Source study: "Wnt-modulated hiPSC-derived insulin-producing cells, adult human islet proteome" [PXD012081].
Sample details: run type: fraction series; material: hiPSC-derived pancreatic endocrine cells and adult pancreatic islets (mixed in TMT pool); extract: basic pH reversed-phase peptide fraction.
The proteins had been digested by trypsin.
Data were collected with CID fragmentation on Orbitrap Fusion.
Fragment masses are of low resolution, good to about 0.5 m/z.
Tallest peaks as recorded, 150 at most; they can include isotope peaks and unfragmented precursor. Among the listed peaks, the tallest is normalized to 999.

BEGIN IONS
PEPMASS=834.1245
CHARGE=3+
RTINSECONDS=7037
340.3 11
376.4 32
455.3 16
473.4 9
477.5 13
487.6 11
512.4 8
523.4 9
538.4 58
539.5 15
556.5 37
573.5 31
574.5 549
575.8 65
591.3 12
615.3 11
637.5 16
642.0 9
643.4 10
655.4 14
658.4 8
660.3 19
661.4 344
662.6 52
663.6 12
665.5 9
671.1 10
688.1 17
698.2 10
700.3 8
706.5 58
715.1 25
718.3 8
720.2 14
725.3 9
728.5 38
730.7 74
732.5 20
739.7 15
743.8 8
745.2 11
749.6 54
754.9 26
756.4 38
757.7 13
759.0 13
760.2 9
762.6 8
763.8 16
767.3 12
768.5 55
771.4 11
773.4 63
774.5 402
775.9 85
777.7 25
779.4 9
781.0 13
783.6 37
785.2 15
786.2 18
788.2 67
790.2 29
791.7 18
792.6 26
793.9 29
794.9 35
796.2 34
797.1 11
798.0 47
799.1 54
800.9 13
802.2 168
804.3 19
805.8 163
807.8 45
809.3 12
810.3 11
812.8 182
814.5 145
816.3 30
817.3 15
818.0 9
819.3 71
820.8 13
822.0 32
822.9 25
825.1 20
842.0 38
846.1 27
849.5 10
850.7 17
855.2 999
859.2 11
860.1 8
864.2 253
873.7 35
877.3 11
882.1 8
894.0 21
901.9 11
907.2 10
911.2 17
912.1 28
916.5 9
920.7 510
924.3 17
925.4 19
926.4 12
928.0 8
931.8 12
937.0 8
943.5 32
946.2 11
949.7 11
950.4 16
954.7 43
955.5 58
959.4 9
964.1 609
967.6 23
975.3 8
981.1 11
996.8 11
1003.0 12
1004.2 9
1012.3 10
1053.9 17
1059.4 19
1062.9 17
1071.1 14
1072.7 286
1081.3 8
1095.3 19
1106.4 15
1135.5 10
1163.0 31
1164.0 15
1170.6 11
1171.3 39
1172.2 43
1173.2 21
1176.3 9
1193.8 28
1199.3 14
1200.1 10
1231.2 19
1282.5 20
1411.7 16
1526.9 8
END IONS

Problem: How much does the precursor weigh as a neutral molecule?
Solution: First m/z − 1.00728, then × 3: 2499.352 Da.

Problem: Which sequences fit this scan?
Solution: (tmt)-QEQINTEPLEDTVLSPTK(tmt) (prob. 0.99)

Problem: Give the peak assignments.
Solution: 376.4 y1; 574.5 y3; 661.4 y4; 774.5 y5; 873.7 y6; 715.1 y11²⁺; 728.5 b4; 864.2 b13²⁺; 920.7 b14²⁺; 964.1 b15²⁺; 556.5 y3-H2O; 805.8 b12-H2O²⁺; 855.2 b13-H2O²⁺; 814.5 b12²⁺ or a5; 1072.7 b7 or y8-NH3; 662.6 y4+i

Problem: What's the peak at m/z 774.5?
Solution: Peak m/z 774.5 -> y5: the last 5 residues (LSPTK), charge 1+.

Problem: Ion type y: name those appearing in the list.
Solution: y1, y3, y4, y5, y6 and y11.

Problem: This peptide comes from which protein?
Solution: DNA-directed RNA polymerase I subunit RPA34 (POLR1G, O15446), residues 271 to 288.

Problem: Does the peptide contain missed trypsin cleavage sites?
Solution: No site was missed.